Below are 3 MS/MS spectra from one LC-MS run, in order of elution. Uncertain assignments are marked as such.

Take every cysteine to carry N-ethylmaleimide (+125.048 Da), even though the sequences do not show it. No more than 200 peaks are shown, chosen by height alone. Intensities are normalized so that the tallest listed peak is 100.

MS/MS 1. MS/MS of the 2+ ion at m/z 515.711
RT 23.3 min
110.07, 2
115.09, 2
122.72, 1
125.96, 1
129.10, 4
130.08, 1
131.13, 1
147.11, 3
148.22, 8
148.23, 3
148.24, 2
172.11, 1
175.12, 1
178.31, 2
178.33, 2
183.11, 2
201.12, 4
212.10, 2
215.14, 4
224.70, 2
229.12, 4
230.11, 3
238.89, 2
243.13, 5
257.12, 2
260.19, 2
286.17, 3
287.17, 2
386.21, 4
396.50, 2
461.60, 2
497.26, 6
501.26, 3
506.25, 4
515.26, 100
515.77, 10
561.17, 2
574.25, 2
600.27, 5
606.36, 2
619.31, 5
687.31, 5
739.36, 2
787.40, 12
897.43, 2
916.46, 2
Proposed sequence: unidentified
Neutral mass: 1029.407 Da

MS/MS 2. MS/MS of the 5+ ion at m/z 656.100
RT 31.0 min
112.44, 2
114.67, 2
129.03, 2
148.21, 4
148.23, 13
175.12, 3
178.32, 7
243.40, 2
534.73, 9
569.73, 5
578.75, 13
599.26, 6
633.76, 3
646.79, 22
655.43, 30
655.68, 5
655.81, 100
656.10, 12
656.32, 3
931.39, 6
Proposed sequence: no peptide assigned
Neutral mass: 3275.464 Da

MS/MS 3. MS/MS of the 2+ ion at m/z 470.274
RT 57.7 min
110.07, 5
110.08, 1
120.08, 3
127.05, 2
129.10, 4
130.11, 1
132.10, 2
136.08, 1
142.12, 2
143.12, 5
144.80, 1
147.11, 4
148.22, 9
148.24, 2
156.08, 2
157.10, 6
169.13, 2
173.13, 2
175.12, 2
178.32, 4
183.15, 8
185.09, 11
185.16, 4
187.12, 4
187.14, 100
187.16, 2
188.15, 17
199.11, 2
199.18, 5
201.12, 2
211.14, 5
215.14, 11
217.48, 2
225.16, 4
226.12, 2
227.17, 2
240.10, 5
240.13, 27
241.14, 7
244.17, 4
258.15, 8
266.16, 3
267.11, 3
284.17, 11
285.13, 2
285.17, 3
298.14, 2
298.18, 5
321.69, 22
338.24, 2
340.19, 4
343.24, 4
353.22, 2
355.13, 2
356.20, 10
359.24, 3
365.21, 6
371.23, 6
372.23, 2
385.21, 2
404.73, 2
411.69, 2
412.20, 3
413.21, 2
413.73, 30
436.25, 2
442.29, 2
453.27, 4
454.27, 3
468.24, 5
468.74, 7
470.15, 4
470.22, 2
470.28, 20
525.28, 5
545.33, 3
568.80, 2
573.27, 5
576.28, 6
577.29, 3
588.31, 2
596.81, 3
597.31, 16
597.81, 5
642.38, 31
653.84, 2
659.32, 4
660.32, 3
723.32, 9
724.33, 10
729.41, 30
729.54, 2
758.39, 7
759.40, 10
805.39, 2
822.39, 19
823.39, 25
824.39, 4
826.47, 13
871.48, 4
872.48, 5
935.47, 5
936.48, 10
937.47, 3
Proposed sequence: LPSPWLAR, probable
Modified residues: none | Formula: C45H70N12O10 | Neutral mass: 938.533 Da
Annotated peaks: y1+ = 175.12, y3+ = 359.24, y4+ = 545.33, y5+ = 642.38, y5++ = 321.69, y6+ = 729.41, y6++ = 365.21, y7+ = 826.47, y7++ = 413.73, b2+ = 211.14, b3+ = 298.18, y6-H2O++ = 356.20, y7-H2O++ = 404.73, a2+ = 183.15, p++ = 470.28
Probably mixed in: TLGSLIVM(ox)YEHK (3+, m/z 469.58): y1+ = 147.11, b2+ = 215.14, y2+ = 284.17, y4+ = 576.28, y5+ = 723.32, y6+ = 822.39, y7+ = 935.47

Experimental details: Organisms in this study: Yarrowia lipolytica and Rhodotorula toruloides. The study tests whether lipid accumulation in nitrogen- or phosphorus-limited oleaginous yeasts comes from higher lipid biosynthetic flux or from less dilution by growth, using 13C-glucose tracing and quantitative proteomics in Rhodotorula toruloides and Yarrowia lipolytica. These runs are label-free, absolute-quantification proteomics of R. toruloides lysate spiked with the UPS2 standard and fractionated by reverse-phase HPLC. Recorded for this sample: strain: IFO0880; material: cells; method: label-free data-dependent acquisition, Orbitrap Fusion Lumos. enzyme=trypsin. Fragmentation = HCD.